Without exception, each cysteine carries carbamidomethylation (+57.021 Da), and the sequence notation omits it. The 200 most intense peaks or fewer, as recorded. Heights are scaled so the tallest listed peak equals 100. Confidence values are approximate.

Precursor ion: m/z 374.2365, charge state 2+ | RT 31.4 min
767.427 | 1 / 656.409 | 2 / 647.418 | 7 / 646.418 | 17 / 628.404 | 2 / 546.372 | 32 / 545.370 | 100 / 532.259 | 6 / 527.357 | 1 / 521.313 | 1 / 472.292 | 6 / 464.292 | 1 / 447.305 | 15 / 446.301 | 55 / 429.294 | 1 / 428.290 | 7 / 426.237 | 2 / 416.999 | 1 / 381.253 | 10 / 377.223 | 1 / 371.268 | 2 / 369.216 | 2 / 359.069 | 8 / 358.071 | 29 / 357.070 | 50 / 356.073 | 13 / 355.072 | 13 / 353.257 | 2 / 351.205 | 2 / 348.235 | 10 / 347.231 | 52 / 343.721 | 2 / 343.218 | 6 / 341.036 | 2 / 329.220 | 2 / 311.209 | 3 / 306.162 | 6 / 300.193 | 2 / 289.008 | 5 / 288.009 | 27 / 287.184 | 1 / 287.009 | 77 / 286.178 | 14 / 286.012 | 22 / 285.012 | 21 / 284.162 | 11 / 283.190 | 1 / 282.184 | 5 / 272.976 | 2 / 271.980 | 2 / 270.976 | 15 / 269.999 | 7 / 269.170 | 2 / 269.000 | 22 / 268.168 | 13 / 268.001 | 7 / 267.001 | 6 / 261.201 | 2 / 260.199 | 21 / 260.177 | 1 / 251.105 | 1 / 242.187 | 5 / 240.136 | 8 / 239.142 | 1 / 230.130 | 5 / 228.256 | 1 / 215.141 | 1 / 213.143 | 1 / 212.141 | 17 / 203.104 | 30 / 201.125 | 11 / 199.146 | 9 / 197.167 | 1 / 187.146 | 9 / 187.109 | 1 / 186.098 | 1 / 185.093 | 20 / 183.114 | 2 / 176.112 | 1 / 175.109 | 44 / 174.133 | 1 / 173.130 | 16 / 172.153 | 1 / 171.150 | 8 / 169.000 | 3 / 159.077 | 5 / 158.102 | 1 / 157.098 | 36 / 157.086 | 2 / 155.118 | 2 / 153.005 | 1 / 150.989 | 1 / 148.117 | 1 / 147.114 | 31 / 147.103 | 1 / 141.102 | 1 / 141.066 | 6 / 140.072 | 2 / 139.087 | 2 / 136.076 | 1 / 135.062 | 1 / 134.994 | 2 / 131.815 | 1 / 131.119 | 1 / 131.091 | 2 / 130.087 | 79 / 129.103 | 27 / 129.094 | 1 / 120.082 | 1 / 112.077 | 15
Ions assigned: 147.114 [y1]; 260.199 [y2]; 347.231 [y3]; 446.301 [y4]; 545.370 [y5]; 646.418 [y6]; 203.104 [b2]; 129.103 [y1-H2O]; 130.087 [y1-NH3]; 242.187 [y2-H2O]; 329.220 [y3-H2O]; 428.290 [y4-H2O]; 215.141 [y4-NH3^2]; 527.357 [y5-H2O]; 628.404 [y6-H2O]; 185.093 [b2-H2O]; 284.162 [b3-H2O]; 175.109 [a2]; 171.150 [int VV-CO]; 173.130 [int TV-CO]; 183.114 [int TV-H2O]; 187.109 [int VS]; 199.146 [int VV]; 201.125 [int TV]; 268.168 [int VVS-H2O]; 282.184 [int TVV-H2O]; 286.178 [int VVS]; 300.193 [int TVV]; 131.091 [y1-NH3 isotope]; 148.117 [y1 isotope]; 172.153 [int VV-CO isotope]; 174.133 [int TV-CO isotope]; 176.112 [a2 isotope]; 186.098 [b2-H2O isotope]; 261.201 [y2 isotope]; 269.170 [int VVS-H2O isotope]; 283.190 [int TVV-H2O isotope]; 348.235 [y3 isotope]; 429.294 [y4-H2O isotope]; 447.305 [y4 isotope]; 546.372 [y5 isotope]; 647.418 [y6 isotope]
Suggested sequence: TTVVSLK
Certainty: 99%
PTMs: none; Calculated monoisotopic mass: 746.4538 Da; Intensity explained: 56%; Bonds covered: 6 of 6; Observed mass: 746.458 Da

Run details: Sample origin: Homo sapiens. Cleavage enzyme: trypsin. How were the ions fragmented? By HCD.